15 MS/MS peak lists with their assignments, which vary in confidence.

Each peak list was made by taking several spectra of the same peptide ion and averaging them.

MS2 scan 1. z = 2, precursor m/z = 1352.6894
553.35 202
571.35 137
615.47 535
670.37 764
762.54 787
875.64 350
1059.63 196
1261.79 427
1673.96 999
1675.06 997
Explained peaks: [(615.47, "y5"), (762.54, "y6"), (875.64, "y7"), (1261.79, "y11"), (1673.96, "y15"), (1675.06, "y15 isotope")]
Best candidate: ITFPGEADEAPDTVTGDIIFVLQQK [tentative, 60%]; or other [tentative, 40%]

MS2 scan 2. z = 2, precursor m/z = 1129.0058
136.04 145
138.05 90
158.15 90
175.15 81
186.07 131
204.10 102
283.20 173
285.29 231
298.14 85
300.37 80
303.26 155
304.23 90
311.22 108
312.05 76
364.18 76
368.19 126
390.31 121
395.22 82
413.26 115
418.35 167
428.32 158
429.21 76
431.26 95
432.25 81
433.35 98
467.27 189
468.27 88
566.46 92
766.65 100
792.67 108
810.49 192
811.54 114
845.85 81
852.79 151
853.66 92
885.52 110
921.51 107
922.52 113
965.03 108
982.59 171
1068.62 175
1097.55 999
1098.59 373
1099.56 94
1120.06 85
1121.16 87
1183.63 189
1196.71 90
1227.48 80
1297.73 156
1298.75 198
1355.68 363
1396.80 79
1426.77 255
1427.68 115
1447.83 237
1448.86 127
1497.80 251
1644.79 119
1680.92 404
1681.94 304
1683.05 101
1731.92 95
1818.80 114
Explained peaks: [(136.04, "Y immonium"), (283.20, "a2"), (285.29, "y2-H2O"), (303.26, "y2"), (311.22, "b2"), (418.35, "y3"), (885.52, "b8-NH3"), (921.51, "y8"), (965.03, "y18-H2O^2"), (1068.62, "y9"), (1120.06, "prec-H2O^2"), (1183.63, "y10"), (1298.75, "y11"), (1355.68, "y12"), (1426.77, "y13"), (1427.68, "y13 isotope"), (1497.80, "y14"), (1644.79, "y15"), (1731.92, "y16"), (1818.80, "y17")]
Best candidate: FYQSSFAAGDDFSSLTDDRK [confident, 99%]

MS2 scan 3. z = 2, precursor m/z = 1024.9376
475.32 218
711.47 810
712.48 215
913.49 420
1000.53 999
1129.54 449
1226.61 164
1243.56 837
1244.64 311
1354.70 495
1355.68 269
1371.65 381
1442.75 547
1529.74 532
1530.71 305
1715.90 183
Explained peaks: [(711.47, "y7"), (712.48, "y7 isotope"), (913.49, "y9"), (1000.53, "y10"), (1129.54, "y11"), (1226.61, "y12-NH3"), (1243.56, "y12"), (1244.64, "y12 isotope"), (1371.65, "y13"), (1442.75, "y14"), (1529.74, "y15"), (1530.71, "y15 isotope"), (1715.90, "y17")]
Best candidate: FSVDASAQNESSDSFGSADK [fairly confident, 90%]

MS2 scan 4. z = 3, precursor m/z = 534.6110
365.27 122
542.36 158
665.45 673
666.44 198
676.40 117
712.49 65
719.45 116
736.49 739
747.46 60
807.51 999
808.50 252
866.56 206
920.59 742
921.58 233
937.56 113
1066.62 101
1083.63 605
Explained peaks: [(365.27, "b5-NH3"), (542.36, "y9^2"), (665.45, "y5"), (666.44, "y5 isotope"), (719.45, "y6-NH3"), (736.49, "y6"), (807.51, "y7"), (808.50, "y7 isotope"), (866.56, "b9"), (920.59, "y8"), (921.58, "y8 isotope"), (937.56, "b10"), (1066.62, "y9-NH3"), (1083.63, "y9")]
Best candidate: GPVGAHYLAANYNVR [fairly confident, 90%]

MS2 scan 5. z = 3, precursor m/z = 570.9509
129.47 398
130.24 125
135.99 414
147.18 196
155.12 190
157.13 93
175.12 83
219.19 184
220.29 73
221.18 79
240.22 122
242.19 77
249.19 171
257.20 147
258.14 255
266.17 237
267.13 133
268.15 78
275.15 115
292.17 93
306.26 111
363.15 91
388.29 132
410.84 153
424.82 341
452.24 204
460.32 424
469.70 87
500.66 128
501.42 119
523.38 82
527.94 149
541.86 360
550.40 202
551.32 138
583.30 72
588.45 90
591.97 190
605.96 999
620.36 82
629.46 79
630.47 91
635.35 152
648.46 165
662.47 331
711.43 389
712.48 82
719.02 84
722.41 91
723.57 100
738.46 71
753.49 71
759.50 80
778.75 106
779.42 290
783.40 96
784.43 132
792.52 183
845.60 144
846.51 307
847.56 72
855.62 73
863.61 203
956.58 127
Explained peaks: [(135.99, "Y immonium"), (147.18, "y1"), (249.19, "b2-NH3"), (257.20, "y2-H2O"), (266.17, "b2"), (275.15, "y2"), (388.29, "y3"), (424.82, "b7^2"), (452.24, "b4"), (460.32, "b8^2"), (501.42, "y4"), (541.86, "b9^2"), (605.96, "b10^2"), (629.46, "y5"), (630.47, "y10^2"), (662.47, "b11^2"), (711.43, "b6"), (712.48, "b6 isotope"), (719.02, "b12^2"), (723.57, "y12^2"), (792.52, "y6"), (846.51, "y7-NH3"), (847.56, "y7-NH3 isotope"), (863.61, "y7")]
Best candidate: HQADVC[Carbamidomethyl]HAYQILQK [confident, 99%]

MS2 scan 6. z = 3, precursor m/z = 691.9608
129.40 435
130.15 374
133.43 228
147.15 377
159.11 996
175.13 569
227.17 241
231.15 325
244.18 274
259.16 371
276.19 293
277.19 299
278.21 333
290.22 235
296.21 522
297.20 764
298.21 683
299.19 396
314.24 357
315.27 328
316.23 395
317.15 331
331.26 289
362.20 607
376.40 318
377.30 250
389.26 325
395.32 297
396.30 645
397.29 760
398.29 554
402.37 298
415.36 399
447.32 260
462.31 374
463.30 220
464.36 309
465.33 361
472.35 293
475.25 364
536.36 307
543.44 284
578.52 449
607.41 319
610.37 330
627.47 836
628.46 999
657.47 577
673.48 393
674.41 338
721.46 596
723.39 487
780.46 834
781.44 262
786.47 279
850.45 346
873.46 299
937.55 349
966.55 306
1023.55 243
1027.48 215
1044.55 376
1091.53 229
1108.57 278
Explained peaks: [(159.11, "W immonium"), (175.13, "y1"), (227.17, "b3-NH3"), (244.18, "b3"), (290.22, "y2"), (389.26, "y3"), (536.36, "y4"), (607.41, "y5"), (610.37, "b6"), (721.46, "y6"), (723.39, "b7"), (780.46, "b8"), (781.44, "b8 isotope"), (850.45, "y7"), (937.55, "y8"), (966.55, "b9"), (1023.55, "b10"), (1091.53, "y10-NH3"), (1108.57, "y10")]
Best candidate: GADHDNIGWGNSENAM[Oxidation]VDR [confident, 99%]

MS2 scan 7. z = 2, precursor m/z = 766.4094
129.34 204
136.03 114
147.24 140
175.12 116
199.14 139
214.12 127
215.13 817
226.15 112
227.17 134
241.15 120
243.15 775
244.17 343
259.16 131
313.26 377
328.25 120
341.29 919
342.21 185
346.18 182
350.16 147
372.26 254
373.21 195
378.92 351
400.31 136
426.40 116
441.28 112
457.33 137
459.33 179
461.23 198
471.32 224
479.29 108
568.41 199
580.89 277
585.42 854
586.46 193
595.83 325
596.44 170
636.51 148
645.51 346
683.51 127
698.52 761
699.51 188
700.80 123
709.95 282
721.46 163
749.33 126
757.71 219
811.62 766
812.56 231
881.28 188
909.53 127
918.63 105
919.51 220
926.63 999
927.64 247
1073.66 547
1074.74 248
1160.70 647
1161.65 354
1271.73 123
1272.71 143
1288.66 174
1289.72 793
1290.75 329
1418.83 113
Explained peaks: [(147.24, "y1"), (215.13, "a2"), (226.15, "y2-H2O or b2-NH3"), (227.17, "y2-NH3"), (243.15, "b2"), (372.26, "b3"), (400.31, "y3"), (441.28, "b4-H2O"), (459.33, "b4"), (471.32, "y4"), (568.41, "y5-NH3"), (580.89, "y10^2"), (585.42, "y5"), (586.46, "y5 isotope"), (645.51, "y11^2"), (698.52, "y6"), (699.51, "y6 isotope"), (709.95, "y12^2"), (721.46, "b6"), (757.71, "prec-H2O^2"), (811.62, "y7"), (812.56, "y7 isotope"), (909.53, "y8-NH3"), (919.51, "a8"), (926.63, "y8"), (927.64, "y8 isotope"), (1073.66, "y9"), (1074.74, "y9 isotope"), (1160.70, "y10"), (1161.65, "y10 isotope"), (1271.73, "y11-H2O or b11-NH3"), (1272.71, "y11-NH3"), (1288.66, "b11"), (1289.72, "y11"), (1290.75, "y11 isotope"), (1418.83, "y12")]
Best candidate: IEESFDLINARPK [confident, 99%]

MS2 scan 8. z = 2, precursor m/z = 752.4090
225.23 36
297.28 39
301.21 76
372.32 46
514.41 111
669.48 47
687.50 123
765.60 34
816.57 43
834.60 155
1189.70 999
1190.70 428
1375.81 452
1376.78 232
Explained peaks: [(297.28, "b2-H2O"), (372.32, "b3"), (514.41, "a5"), (669.48, "y6-NH3"), (816.57, "y7-NH3"), (1189.70, "y11"), (1190.70, "y11 isotope"), (1375.81, "y12"), (1376.78, "y12 isotope")]
Best candidate: KWGGIEFPLPFGR [fairly confident, 90%]

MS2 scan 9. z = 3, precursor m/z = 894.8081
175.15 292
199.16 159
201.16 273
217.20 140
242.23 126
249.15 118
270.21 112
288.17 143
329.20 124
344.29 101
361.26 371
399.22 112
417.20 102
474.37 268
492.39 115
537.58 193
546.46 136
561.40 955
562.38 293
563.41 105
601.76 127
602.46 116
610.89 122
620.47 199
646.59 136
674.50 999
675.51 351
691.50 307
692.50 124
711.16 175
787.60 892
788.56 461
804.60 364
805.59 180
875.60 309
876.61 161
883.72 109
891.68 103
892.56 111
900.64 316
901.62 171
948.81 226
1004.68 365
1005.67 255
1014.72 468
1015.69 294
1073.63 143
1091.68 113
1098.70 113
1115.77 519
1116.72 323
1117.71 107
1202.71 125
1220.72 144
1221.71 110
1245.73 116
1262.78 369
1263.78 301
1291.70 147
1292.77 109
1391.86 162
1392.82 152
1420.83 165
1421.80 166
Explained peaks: [(175.15, "y1"), (242.23, "b2"), (344.29, "y3-NH3"), (361.26, "y3"), (474.37, "y4"), (492.39, "b4"), (546.46, "b10^2"), (561.40, "y5"), (562.38, "y5 isotope"), (602.46, "b5-H2O"), (610.89, "b11^2"), (620.47, "b5"), (646.59, "b12^2"), (674.50, "y6"), (675.51, "y6 isotope"), (691.50, "b6"), (692.50, "b6 isotope"), (711.16, "b13^2"), (787.60, "y7"), (788.56, "y7 isotope"), (804.60, "b7"), (805.59, "b7 isotope"), (875.60, "b8"), (876.61, "b8 isotope"), (900.64, "y8"), (901.62, "y8 isotope"), (948.81, "b17^2"), (1004.68, "b9"), (1005.67, "b9 isotope"), (1014.72, "y9"), (1015.69, "y9 isotope"), (1073.63, "b10-H2O"), (1091.68, "b10"), (1098.70, "y10-NH3"), (1115.77, "y10"), (1116.72, "y10 isotope"), (1202.71, "b11-H2O"), (1220.72, "b11"), (1221.71, "b11 isotope"), (1245.73, "y11-NH3 or b23-H2O^2"), (1262.78, "y11"), (1263.78, "y11 isotope"), (1291.70, "b12"), (1292.77, "b12 isotope"), (1391.86, "y12"), (1392.82, "y12 isotope"), (1420.83, "b13"), (1421.80, "b13 isotope")]
Best candidate: IQLHQALAESEAEFTNLLLSLGER [confident, 99%]

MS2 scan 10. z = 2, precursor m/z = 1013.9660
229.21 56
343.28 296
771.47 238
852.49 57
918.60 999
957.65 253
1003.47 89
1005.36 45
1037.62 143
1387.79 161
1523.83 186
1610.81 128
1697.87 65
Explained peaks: [(229.21, "b3"), (343.28, "y3"), (771.47, "y8"), (852.49, "b9-NH3"), (957.65, "y10"), (1523.83, "y15"), (1610.81, "y16"), (1697.87, "y17")]
Best candidate: GGNTSSFMSSNVSGQSGVAPR [fairly confident, 90%]

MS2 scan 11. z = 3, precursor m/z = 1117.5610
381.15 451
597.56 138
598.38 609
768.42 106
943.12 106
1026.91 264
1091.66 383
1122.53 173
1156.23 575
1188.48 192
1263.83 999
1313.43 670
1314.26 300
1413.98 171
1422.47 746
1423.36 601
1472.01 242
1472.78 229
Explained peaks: [(598.38, "y5"), (1026.91, "y19^2"), (1091.66, "y20^2"), (1122.53, "y10-H2O"), (1156.23, "y21^2"), (1263.83, "y23^2"), (1313.43, "y24^2"), (1422.47, "y26^2"), (1472.01, "y27^2")]
Best candidate: GFGFVSMVSKEELNDAISALDGQELDGRPLR [fairly confident, 90%]

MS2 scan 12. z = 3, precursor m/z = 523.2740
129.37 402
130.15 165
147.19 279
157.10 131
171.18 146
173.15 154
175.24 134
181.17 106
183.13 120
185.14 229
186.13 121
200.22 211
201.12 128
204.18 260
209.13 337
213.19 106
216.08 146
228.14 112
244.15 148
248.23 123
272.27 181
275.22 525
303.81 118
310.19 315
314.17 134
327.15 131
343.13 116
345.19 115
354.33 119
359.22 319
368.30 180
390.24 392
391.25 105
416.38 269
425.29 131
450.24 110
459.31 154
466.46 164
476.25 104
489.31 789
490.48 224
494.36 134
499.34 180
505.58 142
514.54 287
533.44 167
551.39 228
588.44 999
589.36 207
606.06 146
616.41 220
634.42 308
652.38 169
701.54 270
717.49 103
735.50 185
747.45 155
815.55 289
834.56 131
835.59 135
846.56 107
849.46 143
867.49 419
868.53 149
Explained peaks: [(147.19, "y1"), (181.17, "a2"), (204.18, "y2"), (209.13, "b2"), (275.22, "y3"), (310.19, "b3"), (390.24, "y4"), (391.25, "y4 isotope"), (476.25, "b5-H2O"), (489.31, "y5"), (490.48, "y5 isotope"), (494.36, "b5"), (551.39, "b6"), (588.44, "y6"), (589.36, "y6 isotope"), (634.42, "b7-H2O"), (652.38, "b7"), (701.54, "y7"), (815.55, "y8"), (849.46, "b9-H2O"), (867.49, "b9"), (868.53, "b9 isotope")]
Best candidate: HATPSGTTNIVVDAGK [confident, 99%]

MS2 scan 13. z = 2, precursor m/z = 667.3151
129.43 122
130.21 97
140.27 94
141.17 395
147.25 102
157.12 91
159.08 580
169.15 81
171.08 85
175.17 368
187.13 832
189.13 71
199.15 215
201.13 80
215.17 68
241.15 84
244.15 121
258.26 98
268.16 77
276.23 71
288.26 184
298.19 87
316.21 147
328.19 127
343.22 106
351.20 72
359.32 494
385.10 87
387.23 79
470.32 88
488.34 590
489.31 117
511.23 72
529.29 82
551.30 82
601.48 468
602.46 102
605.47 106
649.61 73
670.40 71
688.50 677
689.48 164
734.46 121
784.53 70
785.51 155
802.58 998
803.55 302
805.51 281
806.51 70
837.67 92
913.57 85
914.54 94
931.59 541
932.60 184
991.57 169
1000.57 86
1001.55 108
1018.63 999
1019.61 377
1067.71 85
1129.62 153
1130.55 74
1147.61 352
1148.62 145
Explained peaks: [(157.12, "y1-H2O"), (159.08, "a2"), (169.15, "b2-H2O"), (175.17, "y1"), (187.13, "b2"), (288.26, "y2"), (298.19, "b3-H2O"), (316.21, "b3"), (359.32, "y3"), (470.32, "y4-H2O"), (488.34, "y4"), (489.31, "y4 isotope"), (601.48, "y5"), (602.46, "y5 isotope"), (670.40, "y6-H2O"), (688.50, "y6"), (689.48, "y6 isotope"), (784.53, "y7-H2O"), (785.51, "y7-NH3"), (802.58, "y7"), (803.55, "y7 isotope"), (913.57, "y8-H2O"), (914.54, "y8-NH3"), (931.59, "y8"), (932.60, "y8 isotope"), (1000.57, "y9-H2O"), (1001.55, "y9-NH3"), (1018.63, "y9"), (1019.61, "y9 isotope"), (1129.62, "y10-H2O"), (1147.61, "y10"), (1148.62, "y10 isotope")]
Best candidate: GEESENSLEALR [confident, 99%]

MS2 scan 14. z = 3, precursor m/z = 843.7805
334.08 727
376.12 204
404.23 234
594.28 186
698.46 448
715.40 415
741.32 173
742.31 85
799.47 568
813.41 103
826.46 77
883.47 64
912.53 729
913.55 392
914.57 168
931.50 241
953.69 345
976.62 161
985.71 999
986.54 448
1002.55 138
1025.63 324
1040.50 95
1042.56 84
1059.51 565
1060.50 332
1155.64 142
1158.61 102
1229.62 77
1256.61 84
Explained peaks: [(334.08, "b3"), (404.23, "y4"), (715.40, "y7"), (826.46, "y8-H2O"), (912.53, "b9"), (913.55, "b9 isotope"), (931.50, "y9"), (976.62, "y21-H2O^2"), (985.71, "y21^2"), (1002.55, "y10"), (1040.50, "b11"), (1042.56, "y11-NH3 or y22^2"), (1059.51, "y11"), (1060.50, "y11 isotope"), (1158.61, "y12"), (1229.62, "y13")]
Best candidate: FDAILPPGTGAIM[Oxidation]AVGASEPTIVGTK [fairly confident, 90%]

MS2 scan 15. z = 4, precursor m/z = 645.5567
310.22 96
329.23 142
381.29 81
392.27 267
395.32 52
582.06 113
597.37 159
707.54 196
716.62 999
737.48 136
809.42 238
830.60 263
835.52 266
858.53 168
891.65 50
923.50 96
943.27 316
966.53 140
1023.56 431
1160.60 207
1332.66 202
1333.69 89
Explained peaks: [(707.54, "y13-H2O^2"), (716.62, "y13^2"), (809.42, "b7"), (835.52, "y7"), (943.27, "y17^2"), (966.53, "y8"), (1023.56, "y9"), (1160.60, "y10"), (1332.66, "y12"), (1333.69, "y12 isotope")]
Best candidate: GM[Oxidation]FEDVNIILVGDHGMVGTC[Carbamidomethyl]DRK [fairly confident, 90%]

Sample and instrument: Biological source: Zea mays. For these spectra the fragmentation method was HCD. Expect fragment mass errors of up to 0.5 m/z.